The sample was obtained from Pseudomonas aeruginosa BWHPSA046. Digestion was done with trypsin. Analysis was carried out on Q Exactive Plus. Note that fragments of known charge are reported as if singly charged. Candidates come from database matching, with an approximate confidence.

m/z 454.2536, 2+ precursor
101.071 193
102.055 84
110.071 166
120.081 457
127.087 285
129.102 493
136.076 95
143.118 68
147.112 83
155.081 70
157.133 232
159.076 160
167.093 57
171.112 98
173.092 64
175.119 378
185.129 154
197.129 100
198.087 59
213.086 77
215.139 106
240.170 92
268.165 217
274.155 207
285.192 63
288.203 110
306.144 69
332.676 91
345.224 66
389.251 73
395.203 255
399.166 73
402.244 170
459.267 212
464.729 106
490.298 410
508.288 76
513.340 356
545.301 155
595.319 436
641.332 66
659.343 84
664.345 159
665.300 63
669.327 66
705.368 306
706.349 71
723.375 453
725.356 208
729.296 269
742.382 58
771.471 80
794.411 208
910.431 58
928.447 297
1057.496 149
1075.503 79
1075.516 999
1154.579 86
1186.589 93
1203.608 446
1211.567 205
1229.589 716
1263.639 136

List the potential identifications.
{"LAQSLGYR": "high"}

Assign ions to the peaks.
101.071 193 immonium Q
102.055 84 unassigned
110.071 166 unassigned
120.081 457 unassigned
127.087 285 unassigned
129.102 493 unassigned
136.076 95 immonium Y
143.118 68 unassigned
147.112 83 unassigned
155.081 70 unassigned
157.133 232 a2
159.076 160 unassigned
167.093 57 unassigned
171.112 98 unassigned
173.092 64 unassigned
175.119 378 y1
185.129 154 b2
197.129 100 unassigned
198.087 59 unassigned
213.086 77 unassigned
215.139 106 unassigned
240.170 92 unassigned
268.165 217 unassigned
274.155 207 unassigned
285.192 63 a3
288.203 110 unassigned
306.144 69 unassigned
332.676 91 unassigned
345.224 66 unassigned
389.251 73 unassigned
395.203 255 y3
399.166 73 unassigned
402.244 170 unassigned
459.267 212 unassigned
464.729 106 unassigned
490.298 410 unassigned
508.288 76 y4
513.340 356 unassigned
545.301 155 unassigned
595.319 436 y5
641.332 66 unassigned
659.343 84 unassigned
664.345 159 unassigned
665.300 63 unassigned
669.327 66 unassigned
705.368 306 y6-H2O
706.349 71 y6-NH3
723.375 453 y6
725.356 208 unassigned
729.296 269 unassigned
742.382 58 unassigned
771.471 80 unassigned
794.411 208 y7
910.431 58 unassigned
928.447 297 unassigned
1057.496 149 unassigned
1075.503 79 unassigned
1075.516 999 unassigned
1154.579 86 unassigned
1186.589 93 unassigned
1203.608 446 unassigned
1211.567 205 unassigned
1229.589 716 unassigned
1263.639 136 unassigned